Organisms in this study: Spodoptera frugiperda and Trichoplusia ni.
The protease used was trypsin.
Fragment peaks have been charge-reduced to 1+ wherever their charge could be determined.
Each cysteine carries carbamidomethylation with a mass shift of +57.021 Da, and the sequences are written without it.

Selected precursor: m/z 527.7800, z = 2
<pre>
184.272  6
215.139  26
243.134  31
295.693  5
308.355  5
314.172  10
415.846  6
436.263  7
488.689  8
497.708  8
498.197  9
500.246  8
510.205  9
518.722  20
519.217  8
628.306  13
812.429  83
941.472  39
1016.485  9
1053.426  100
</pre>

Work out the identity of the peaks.
500.246: y4
628.306: y5 +Q
812.429: y7 +AL
941.472: y8 +E
243.134: b2 +IE
314.172: b3 +A
215.139: a2

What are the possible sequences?
IEALQSHEK (very high)

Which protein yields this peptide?
Importin subunit alpha (LOC126912176, A0A2H1V517, Spodoptera frugiperda), residues 459 to 467; it is shared, with other genes numbering 1.

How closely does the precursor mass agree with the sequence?
Theoretical m/z = 527.7800, thus error = 0.0 ppm.